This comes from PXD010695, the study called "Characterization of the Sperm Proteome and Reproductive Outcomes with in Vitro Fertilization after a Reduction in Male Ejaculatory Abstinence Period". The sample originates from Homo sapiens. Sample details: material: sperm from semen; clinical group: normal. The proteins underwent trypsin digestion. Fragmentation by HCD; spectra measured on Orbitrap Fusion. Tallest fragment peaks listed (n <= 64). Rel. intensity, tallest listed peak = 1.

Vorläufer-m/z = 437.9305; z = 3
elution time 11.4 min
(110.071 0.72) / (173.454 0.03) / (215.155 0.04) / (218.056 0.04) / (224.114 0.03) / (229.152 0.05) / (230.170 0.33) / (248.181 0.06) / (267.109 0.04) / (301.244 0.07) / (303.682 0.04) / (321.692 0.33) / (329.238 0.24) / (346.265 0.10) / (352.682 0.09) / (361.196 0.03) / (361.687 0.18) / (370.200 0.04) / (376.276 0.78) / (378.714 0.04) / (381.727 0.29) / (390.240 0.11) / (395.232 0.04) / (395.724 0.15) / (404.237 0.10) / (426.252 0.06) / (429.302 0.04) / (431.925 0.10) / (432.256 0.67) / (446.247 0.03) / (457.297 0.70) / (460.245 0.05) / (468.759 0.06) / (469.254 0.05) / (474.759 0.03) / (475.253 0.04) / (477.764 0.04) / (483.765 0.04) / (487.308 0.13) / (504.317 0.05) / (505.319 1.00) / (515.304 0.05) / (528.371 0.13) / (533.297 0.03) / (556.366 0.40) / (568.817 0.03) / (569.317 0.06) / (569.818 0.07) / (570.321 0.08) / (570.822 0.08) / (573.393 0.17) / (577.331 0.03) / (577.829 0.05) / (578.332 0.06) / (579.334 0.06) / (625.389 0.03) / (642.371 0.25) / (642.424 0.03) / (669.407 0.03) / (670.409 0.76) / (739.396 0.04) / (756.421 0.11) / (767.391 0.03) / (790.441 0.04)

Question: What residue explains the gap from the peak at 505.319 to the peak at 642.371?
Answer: They sit 137.052 apart, and that matches histidine (H) (residue mass 137.059).

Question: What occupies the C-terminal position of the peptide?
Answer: Lysine, symbol K.

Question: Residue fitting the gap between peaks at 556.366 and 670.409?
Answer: The step is 114.043; asparagine (N) has residue mass 114.043 and matches it.

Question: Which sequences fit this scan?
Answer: [TMT6plex]-VQVNHEK[TMT6plex] (confidence 99%)

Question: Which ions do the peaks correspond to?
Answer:
y1	376.276
y2	505.319
y3	642.371
y3++	321.692
y4	756.421
y4++	378.714
b1	329.238
b2	457.297
b3	556.366
b4	670.409
b5++	404.237
b6++	468.759
y2-H2O	487.308
y4-NH3	739.396
y4-NH3++	370.200
y6-NH3++	483.765
b5-NH3	790.441
b5-H2O++	395.232
b5-NH3++	395.724
b6-NH3++	460.245
a1	301.244
a2	429.302
a3	528.371
precursor-H2O+++	431.925
precursor-NH3+++	432.256
HE internal	267.109
H immonium	110.071
cleaved tag	230.170

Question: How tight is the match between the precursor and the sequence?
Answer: Calculation gives m/z 437.9310, hence an error of -1.2 ppm.